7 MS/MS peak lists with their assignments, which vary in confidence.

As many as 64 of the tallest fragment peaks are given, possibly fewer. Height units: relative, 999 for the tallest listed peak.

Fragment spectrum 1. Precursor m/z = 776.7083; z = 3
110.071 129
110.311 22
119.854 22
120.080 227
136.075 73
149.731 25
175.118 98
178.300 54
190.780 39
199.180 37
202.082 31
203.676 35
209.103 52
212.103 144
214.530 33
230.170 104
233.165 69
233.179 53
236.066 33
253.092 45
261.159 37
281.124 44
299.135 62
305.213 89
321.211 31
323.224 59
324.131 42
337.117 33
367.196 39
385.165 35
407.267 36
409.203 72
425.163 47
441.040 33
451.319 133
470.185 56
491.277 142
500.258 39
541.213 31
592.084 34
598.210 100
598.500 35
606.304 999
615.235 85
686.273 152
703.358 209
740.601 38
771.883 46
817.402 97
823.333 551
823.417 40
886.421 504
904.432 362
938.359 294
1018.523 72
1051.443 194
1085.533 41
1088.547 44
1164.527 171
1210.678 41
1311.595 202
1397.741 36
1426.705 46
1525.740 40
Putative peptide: [+304.2071]-ADDPNSIFLIDHAW[+3.9949]TC[+45.9877]R (prob. 40%)
Peaks accounted for:
110.071 129 imm H
110.311 22 none
119.854 22 none
120.080 227 imm F
136.075 73 none
149.731 25 none
175.118 98 y1+
178.300 54 none
190.780 39 none
199.180 37 none
202.082 31 internal NS
203.676 35 none
209.103 52 internal HA
212.103 144 internal PN
214.530 33 none
230.170 104 none
233.165 69 internal IF-CO
233.179 53 none
236.066 33 none
253.092 45 internal DH
261.159 37 internal IF
281.124 44 internal PNS-H2O
299.135 62 internal PNS
305.213 89 cleaved tag
321.211 31 none
323.224 59 none
324.131 42 internal DHA
337.117 33 none
367.196 39 none
385.165 35 none
407.267 36 none
409.203 72 none
425.163 47 y3+
441.040 33 none
451.319 133 none
470.185 56 none
491.277 142 b2+
500.258 39 none
541.213 31 none
592.084 34 none
598.210 100 y4-NH3+
598.500 35 none
606.304 999 b3+
615.235 85 y4+
686.273 152 y5+
703.358 209 b4+
740.601 38 none
771.883 46 none
817.402 97 b5+
823.333 551 y6+
823.417 40 none
886.421 504 b6-H2O+
904.432 362 b6+
938.359 294 y7+
1018.523 72 none
1051.443 194 y8+
1085.533 41 none
1088.547 44 none
1164.527 171 y9+
1210.678 41 none
1311.595 202 y10+
1397.741 36 none
1426.705 46 none
1525.740 40 none

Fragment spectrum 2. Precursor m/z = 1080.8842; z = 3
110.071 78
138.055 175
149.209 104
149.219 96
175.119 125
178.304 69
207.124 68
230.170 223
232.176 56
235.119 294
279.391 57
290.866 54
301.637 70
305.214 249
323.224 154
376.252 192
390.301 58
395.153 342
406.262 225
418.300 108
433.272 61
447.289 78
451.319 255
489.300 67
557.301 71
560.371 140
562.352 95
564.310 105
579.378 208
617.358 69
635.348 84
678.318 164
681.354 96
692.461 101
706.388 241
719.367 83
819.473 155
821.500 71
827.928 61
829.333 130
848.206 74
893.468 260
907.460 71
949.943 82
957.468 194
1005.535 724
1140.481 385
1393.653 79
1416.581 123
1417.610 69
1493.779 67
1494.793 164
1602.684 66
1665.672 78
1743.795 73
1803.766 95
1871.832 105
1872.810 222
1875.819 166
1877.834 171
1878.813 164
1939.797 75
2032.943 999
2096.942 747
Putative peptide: (+304.21)-AGMAAIADPHSQLDPNSM(+15.99)YQELQK(+304.21) with an M+1 precursor (prob. 70%); (+304.21)-AGMAAIADPHSQLDP(+15.99)NSMYQELQK(+304.21) with an M+1 precursor (prob. 15%); (+304.21)-AGMAAIADP(+15.99)HSQLDPNSMYQELQK(+304.21) with an M+1 precursor (prob. 15%)
Peaks accounted for (best match):
110.071 78 imm H
138.055 175 none
149.209 104 none
149.219 96 none
175.119 125 none
178.304 69 none
207.124 68 none
230.170 223 none
232.176 56 none
235.119 294 none
279.391 57 none
290.866 54 none
301.637 70 none
305.214 249 cleaved tag
323.224 154 none
376.252 192 b1+
390.301 58 none
395.153 342 none
406.262 225 none
418.300 108 none
433.272 61 b2+
447.289 78 none
451.319 255 y1+
489.300 67 none
557.301 71 none
560.371 140 none
562.352 95 y2-NH3+
564.310 105 b3+
579.378 208 y2+
617.358 69 none
635.348 84 b4+
678.318 164 internal PHSQLD
681.354 96 none
692.461 101 y3+
706.388 241 b5+
719.367 83 b12-NH3++
819.473 155 b6+
821.500 71 y4+
827.928 61 none
829.333 130 none
848.206 74 none
893.468 260 none
907.460 71 none
949.943 82 none
957.468 194 y13++
1005.535 724 b8+
1140.481 385 none
1393.653 79 none
1416.581 123 none
1417.610 69 none
1493.779 67 none
1494.793 164 none
1602.684 66 none
1665.672 78 none
1743.795 73 none
1803.766 95 none
1871.832 105 none
1872.810 222 none
1875.819 166 none
1877.834 171 none
1878.813 164 none
1939.797 75 none
2032.943 999 none
2096.942 747 none

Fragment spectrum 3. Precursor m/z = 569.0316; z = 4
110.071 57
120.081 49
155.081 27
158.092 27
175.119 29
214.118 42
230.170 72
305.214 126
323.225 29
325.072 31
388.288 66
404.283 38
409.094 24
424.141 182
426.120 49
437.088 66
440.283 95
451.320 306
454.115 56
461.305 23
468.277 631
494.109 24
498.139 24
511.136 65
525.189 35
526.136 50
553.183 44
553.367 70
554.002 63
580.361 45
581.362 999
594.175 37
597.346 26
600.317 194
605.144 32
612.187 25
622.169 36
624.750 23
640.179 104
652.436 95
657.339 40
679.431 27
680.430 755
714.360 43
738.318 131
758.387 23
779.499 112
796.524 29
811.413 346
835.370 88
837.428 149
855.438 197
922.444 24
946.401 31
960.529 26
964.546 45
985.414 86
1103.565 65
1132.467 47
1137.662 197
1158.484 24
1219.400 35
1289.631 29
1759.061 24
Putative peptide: (+304.21)-YLVVNADEGEPGTC(+45.99)K(+304.21) + an aluminium ion in place of three protons (+23.958 Da) (site open) (prob. 40%)
Peaks accounted for:
110.071 57 none
120.081 49 none
155.081 27 internal PG
158.092 27 none
175.119 29 none
214.118 42 internal VN
230.170 72 none
305.214 126 cleaved tag
323.225 29 none
325.072 31 internal NAD[+23.9581]
388.288 66 none
404.283 38 none
409.094 24 none
424.141 182 internal VNAD[+23.9581]
426.120 49 none
437.088 66 none
440.283 95 a1+
451.320 306 y1+
454.115 56 internal NAD[+23.9581]E
461.305 23 none
468.277 631 b1+
494.109 24 none
498.139 24 none
511.136 65 none
525.189 35 none
526.136 50 none
553.183 44 none
553.367 70 a2+
554.002 63 none
580.361 45 none
581.362 999 b2+
594.175 37 none
597.346 26 none
600.317 194 y2+
605.144 32 none
612.187 25 none
622.169 36 none
624.750 23 none
640.179 104 none
652.436 95 a3+
657.339 40 none
679.431 27 none
680.430 755 b3+
714.360 43 none
738.318 131 none
758.387 23 y4+
779.499 112 b4+
796.524 29 none
811.413 346 none
835.370 88 none
837.428 149 y5-H2O+
855.438 197 y5+
922.444 24 none
946.401 31 none
960.529 26 none
964.546 45 none
985.414 86 none
1103.565 65 b7+
1132.467 47 none
1137.662 197 none
1158.484 24 none
1219.400 35 none
1289.631 29 b9+
1759.061 24 none

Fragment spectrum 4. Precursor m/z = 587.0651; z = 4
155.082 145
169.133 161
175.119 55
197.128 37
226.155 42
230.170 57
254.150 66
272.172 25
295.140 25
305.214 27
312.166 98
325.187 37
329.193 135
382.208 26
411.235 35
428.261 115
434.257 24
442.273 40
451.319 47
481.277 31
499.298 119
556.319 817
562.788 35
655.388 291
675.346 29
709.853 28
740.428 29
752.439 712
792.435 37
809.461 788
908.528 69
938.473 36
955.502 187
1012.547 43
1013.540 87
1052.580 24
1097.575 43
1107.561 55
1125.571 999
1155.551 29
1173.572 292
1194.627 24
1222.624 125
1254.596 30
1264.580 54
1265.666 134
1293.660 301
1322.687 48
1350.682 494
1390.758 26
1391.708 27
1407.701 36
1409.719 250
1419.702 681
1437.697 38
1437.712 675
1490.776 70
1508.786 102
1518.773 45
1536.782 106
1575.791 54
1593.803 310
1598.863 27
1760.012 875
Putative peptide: (+304.21)-HGNRGEP(+15.99)GPAGSVGPVGAVGPR (prob. 75%)
Peaks accounted for:
155.082 145 internal GP
169.133 161 internal PV-CO
175.119 55 y1+
197.128 37 internal PV
226.155 42 none
230.170 57 none
254.150 66 internal VGP
272.172 25 y2+
295.140 25 none
305.214 27 cleaved tag
312.166 98 y3-NH3+
325.187 37 internal PVGA
329.193 135 y3+
382.208 26 none
411.235 35 y4-NH3+
428.261 115 y4+
434.257 24 none
442.273 40 b1+
451.319 47 none
481.277 31 internal PVGAVG
499.298 119 b2+
556.319 817 y6+
562.788 35 none
655.388 291 y7+
675.346 29 none
709.853 28 none
740.428 29 none
752.439 712 y8+
792.435 37 y9-NH3+
809.461 788 y9+
908.528 69 y10+
938.473 36 b6-NH3+
955.502 187 b6+
1012.547 43 none
1013.540 87 none
1052.580 24 y12+
1097.575 43 a8+
1107.561 55 b8-H2O+
1125.571 999 b8+
1155.551 29 none
1173.572 292 none
1194.627 24 a9+
1222.624 125 b9+
1254.596 30 none
1264.580 54 none
1265.666 134 a10+
1293.660 301 b10+
1322.687 48 a11+
1350.682 494 b11+
1390.758 26 none
1391.708 27 none
1407.701 36 none
1409.719 250 a12+
1419.702 681 b12-H2O+
1437.697 38 none
1437.712 675 b12+
1490.776 70 none
1508.786 102 a13+
1518.773 45 b13-H2O+
1536.782 106 b13+
1575.791 54 b14-H2O+
1593.803 310 b14+
1598.863 27 none
1760.012 875 none

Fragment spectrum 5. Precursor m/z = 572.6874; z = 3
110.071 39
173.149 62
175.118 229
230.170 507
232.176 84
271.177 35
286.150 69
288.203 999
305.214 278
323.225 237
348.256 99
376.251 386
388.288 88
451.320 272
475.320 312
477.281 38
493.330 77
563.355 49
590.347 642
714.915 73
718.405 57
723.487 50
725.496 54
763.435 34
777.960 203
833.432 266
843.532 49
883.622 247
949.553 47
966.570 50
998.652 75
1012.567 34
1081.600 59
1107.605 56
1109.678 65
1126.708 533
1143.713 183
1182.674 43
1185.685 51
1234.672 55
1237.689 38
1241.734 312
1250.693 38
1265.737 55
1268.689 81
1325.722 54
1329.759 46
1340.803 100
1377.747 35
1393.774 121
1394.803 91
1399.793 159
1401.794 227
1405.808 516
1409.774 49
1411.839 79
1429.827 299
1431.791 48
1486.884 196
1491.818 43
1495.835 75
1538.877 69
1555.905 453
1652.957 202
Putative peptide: (+304.21)-AVN(+0.98)QDK(+304.21)K(+304.21) (prob. 99%)
Share of listed intensity explained: 36%
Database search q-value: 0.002
Peaks accounted for:
110.071 39 none
173.149 62 none
175.118 229 none
230.170 507 none
232.176 84 none
271.177 35 none
286.150 69 none
288.203 999 none
305.214 278 cleaved tag
323.225 237 none
348.256 99 a1+
376.251 386 b1+
388.288 88 none
451.320 272 y1+
475.320 312 b2+
477.281 38 none
493.330 77 none
563.355 49 none
590.347 642 b3+
714.915 73 none
718.405 57 b4+
723.487 50 none
725.496 54 none
763.435 34 none
777.960 203 none
833.432 266 b5+
843.532 49 none
883.622 247 y2+
949.553 47 none
966.570 50 none
998.652 75 y3+
1012.567 34 none
1081.600 59 none
1107.605 56 none
1109.678 65 y4-NH3+
1126.708 533 y4+
1143.713 183 none
1182.674 43 none
1185.685 51 none
1234.672 55 none
1237.689 38 none
1241.734 312 y5+
1250.693 38 none
1265.737 55 b6+
1268.689 81 none
1325.722 54 none
1329.759 46 none
1340.803 100 y6+
1377.747 35 none
1393.774 121 none
1394.803 91 none
1399.793 159 none
1401.794 227 none
1405.808 516 none
1409.774 49 none
1411.839 79 none
1429.827 299 none
1431.791 48 none
1486.884 196 none
1491.818 43 none
1495.835 75 none
1538.877 69 none
1555.905 453 none
1652.957 202 none

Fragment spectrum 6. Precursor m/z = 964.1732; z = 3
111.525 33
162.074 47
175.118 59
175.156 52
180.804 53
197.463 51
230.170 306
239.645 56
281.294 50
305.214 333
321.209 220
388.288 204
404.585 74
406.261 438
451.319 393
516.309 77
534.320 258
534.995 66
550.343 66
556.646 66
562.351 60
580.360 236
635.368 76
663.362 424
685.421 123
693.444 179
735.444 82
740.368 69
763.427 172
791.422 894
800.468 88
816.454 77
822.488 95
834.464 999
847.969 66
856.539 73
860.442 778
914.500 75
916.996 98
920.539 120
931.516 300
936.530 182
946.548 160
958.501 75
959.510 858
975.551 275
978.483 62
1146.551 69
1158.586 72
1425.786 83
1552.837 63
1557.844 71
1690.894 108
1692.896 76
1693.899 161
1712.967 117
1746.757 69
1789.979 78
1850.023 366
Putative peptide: [+304.2071]-TQEQC[+45.9877]VHNETK[+304.2071]NELEK[+304.2071] with an M+2 precursor (prob. 70%); [+304.2071]-TQEQC[+45.9877]VHN[+0.9840]ETK[+304.2071]NELEK[+304.2071] with an M+1 precursor (prob. 20%)
Peaks accounted for (best match):
111.525 33 none
162.074 47 none
175.118 59 none
175.156 52 none
180.804 53 none
197.463 51 none
230.170 306 none
239.645 56 none
281.294 50 none
305.214 333 cleaved tag
321.209 220 none
388.288 204 none
404.585 74 none
406.261 438 b1+
451.319 393 y1+
516.309 77 b2-H2O+
534.320 258 b2+
534.995 66 none
550.343 66 none
556.646 66 none
562.351 60 y2-H2O+
580.360 236 y2+
635.368 76 a3+
663.362 424 b3+
685.421 123 none
693.444 179 y3+
735.444 82 y7++
740.368 69 none
763.427 172 a4+
791.422 894 b4+
800.468 88 none
816.454 77 none
822.488 95 y4+
834.464 999 none
847.969 66 none
856.539 73 none
860.442 778 none
914.500 75 none
916.996 98 y10-NH3++
920.539 120 none
931.516 300 none
936.530 182 y5+
946.548 160 none
958.501 75 none
959.510 858 none
975.551 275 none
978.483 62 none
1146.551 69 none
1158.586 72 none
1425.786 83 none
1552.837 63 none
1557.844 71 none
1690.894 108 none
1692.896 76 none
1693.899 161 none
1712.967 117 y9+
1746.757 69 none
1789.979 78 none
1850.023 366 y10+

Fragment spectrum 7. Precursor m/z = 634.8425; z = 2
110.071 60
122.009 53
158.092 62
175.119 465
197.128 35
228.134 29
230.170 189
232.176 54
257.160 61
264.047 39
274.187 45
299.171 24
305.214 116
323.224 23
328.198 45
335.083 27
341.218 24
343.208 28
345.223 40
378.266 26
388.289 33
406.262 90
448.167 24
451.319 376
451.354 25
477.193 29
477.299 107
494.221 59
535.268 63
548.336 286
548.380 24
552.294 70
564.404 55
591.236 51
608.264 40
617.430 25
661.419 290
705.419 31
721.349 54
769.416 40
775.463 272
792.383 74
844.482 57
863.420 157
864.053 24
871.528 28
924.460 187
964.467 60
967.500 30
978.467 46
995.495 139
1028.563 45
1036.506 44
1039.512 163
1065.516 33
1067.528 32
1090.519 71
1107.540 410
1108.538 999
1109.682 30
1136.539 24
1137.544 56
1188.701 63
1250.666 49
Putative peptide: [+304.2071]-TAALNC[+45.9877]AVR (prob. 90%)
Peaks accounted for:
110.071 60 none
122.009 53 none
158.092 62 y1-NH3+
175.119 465 y1+
197.128 35 none
228.134 29 internal LN
230.170 189 none
232.176 54 none
257.160 61 y2-NH3+
264.047 39 internal NC[+45.9877]
274.187 45 y2+
299.171 24 internal ALN
305.214 116 cleaved tag
323.224 23 none
328.198 45 y3-NH3+
335.083 27 internal NC[+45.9877]A
341.218 24 none
343.208 28 none
345.223 40 y3+
378.266 26 a1+
388.289 33 none
406.262 90 b1+
448.167 24 internal ALNC[+45.9877]
451.319 376 none
451.354 25 none
477.193 29 y4-NH3+
477.299 107 b2+
494.221 59 y4+
535.268 63 none
548.336 286 b3+
548.380 24 none
552.294 70 none
564.404 55 none
591.236 51 y5-NH3+
608.264 40 y5+
617.430 25 none
661.419 290 b4+
705.419 31 none
721.349 54 y6+
769.416 40 none
775.463 272 b5+
792.383 74 y7+
844.482 57 none
863.420 157 y8+
864.053 24 none
871.528 28 none
924.460 187 b6+
964.467 60 none
967.500 30 a7+
978.467 46 b7-NH3+
995.495 139 b7+
1028.563 45 none
1036.506 44 none
1039.512 163 none
1065.516 33 none
1067.528 32 none
1090.519 71 none
1107.540 410 none
1108.538 999 none
1109.682 30 none
1136.539 24 none
1137.544 56 none
1188.701 63 none
1250.666 49 none

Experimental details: The sample is from Mus musculus. Digestion enzyme: trypsin. Measurements were performed with Orbitrap Fusion Lumos as the instrument.